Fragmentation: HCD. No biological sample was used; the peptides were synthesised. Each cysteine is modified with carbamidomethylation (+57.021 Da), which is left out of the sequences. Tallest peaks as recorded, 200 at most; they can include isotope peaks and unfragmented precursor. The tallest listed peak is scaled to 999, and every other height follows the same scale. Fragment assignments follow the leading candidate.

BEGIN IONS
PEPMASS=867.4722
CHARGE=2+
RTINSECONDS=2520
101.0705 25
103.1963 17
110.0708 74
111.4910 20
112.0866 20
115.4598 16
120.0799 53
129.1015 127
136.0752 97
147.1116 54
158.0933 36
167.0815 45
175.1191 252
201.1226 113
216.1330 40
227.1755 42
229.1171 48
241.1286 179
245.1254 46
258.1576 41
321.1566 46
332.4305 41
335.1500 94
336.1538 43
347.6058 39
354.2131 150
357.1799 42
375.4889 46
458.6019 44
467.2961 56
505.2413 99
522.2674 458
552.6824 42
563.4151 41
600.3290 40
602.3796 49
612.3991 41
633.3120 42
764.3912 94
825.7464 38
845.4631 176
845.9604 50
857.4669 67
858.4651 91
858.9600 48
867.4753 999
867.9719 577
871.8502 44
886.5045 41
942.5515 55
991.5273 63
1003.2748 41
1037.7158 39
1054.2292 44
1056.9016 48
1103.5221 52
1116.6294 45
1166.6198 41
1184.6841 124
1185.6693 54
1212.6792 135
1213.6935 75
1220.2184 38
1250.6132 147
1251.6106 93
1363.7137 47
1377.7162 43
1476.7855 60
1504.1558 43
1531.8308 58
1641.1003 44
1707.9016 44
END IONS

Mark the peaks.
175.1191	y1
522.2674	y4
764.3912	y6
991.5273	y8
1250.6132	y10
1363.7137	y11
1476.7855	y12
258.1576	b2
857.4669	b7
1212.6792	b10
158.0933	y1-NH3
321.1566	y2-NH3
505.2413	y4-NH3
633.3120	y5-H2O
241.1286	b2-NH3
354.2131	b3-NH3
467.2961	b4-NH3
1184.6841	a10
858.4651	prec-H2O++
867.4753	prec++
227.1755	internal LI
101.0705	Q immonium
112.0866	R-NH3 immonium
136.0752	Y immonium
858.9600	prec-H2O++ isotope
867.9719	prec++ isotope
1251.6106	y10 isotope

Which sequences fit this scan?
{"TRLIMQNILEPSYR": 0.99}

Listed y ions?
y1, y4, y6, y8, y10, y11 and y12.

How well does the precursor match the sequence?
Against the calculated m/z of 867.4720, the error is +0.2 ppm.

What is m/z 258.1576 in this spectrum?
Peak m/z 258.1576 -> b2: the first 2 residues (TR), charge 1+.

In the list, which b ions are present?
b2, b7 and b10.